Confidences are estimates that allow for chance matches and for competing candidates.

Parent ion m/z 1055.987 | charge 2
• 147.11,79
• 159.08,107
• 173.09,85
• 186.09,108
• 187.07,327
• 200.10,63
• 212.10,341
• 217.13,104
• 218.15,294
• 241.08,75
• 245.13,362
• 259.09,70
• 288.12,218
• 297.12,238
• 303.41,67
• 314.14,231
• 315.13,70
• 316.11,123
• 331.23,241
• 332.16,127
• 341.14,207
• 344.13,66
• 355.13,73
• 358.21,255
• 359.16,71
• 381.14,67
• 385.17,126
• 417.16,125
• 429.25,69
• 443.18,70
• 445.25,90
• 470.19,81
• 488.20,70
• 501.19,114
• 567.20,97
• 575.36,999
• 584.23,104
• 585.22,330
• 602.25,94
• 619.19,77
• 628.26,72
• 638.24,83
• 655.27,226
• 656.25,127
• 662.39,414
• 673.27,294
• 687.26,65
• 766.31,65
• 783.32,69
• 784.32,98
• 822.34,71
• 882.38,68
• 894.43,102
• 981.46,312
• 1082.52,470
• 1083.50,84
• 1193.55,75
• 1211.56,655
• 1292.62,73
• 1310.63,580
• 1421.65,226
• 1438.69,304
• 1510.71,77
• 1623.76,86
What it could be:
* ATGEENAQVETSCESPFLAK | secure
Mods: none
Chemical formula: C88H139N23O35S
Theoretical neutral mass: 2109.9525 Da
Intensity explained: 89%
Bonds covered: 15 of 19
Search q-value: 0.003
Source protein: Microtubule-associated protein (MAP2, A0ABI7YUH5)
Taxon: Felis catus
Measured neutral mass: 2109.959 Da
Order not fixed by the main ion series: A1-T2, G3-E4, C13-E14, P16-F17
Annotation:
• 147.11,79 (y1)
• 159.08,107 (TG internal)
• 173.09,85 (b2)
• 186.09,108 (NA internal)
• 187.07,327 (GE internal)
• 200.10,63 (AQ internal)
• 212.10,341 (b3-H2O)
• 217.13,104 (PF-CO internal)
• 218.15,294 (y2)
• 241.08,75 (EE-H2O internal)
• 245.13,362 (PF internal)
• 259.09,70 (EE internal)
• 288.12,218 (TGE internal)
• 297.12,238 (ENA-H2O internal)
• 303.41,67 (?)
• 314.14,231 (NAQ internal)
• 315.13,70 (ENA internal)
• 316.11,123 (GEE internal)
• 331.23,241 (y3)
• 332.16,127 (SPF internal)
• 341.14,207 (b4-H2O)
• 344.13,66 (?)
• 355.13,73 (?)
• 358.21,255 (PFL internal)
• 359.16,71 (b4)
• 381.14,67 (?)
• 385.17,126 (?)
• 417.16,125 (TGEE internal)
• 429.25,69 (PFLA internal)
• 443.18,70 (?)
• 445.25,90 (SPFL internal)
• 470.19,81 (b5-H2O)
• 488.20,70 (b5)
• 501.19,114 (?)
• 567.20,97 (?)
• 575.36,999 (y5)
• 584.23,104 (b6-H2O)
• 585.22,330 (b6-NH3)
• 602.25,94 (b6)
• 619.19,77 (?)
• 628.26,72 (?)
• 638.24,83 (?)
• 655.27,226 (b7-H2O)
• 656.25,127 (b7-NH3)
• 662.39,414 (y6)
• 673.27,294 (b7)
• 687.26,65 (?)
• 766.31,65 (?)
• 783.32,69 (b8-H2O)
• 784.32,98 (b8-NH3)
• 822.34,71 (?)
• 882.38,68 (b9-H2O)
• 894.43,102 (y8)
• 981.46,312 (y9)
• 1082.52,470 (y10)
• 1083.50,84 (?)
• 1193.55,75 (y11-H2O)
• 1211.56,655 (y11)
• 1292.62,73 (y12-H2O)
• 1310.63,580 (y12)
• 1421.65,226 (y13-NH3)
• 1438.69,304 (y13)
• 1510.71,77 (?)
• 1623.76,86 (y15)

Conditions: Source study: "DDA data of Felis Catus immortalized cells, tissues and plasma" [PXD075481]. Derived from Felis catus. Sample details: material: brain tissue; health: healthy. The proteins were cleaved with trypsin. Measured on Q Exactive HF (HCD).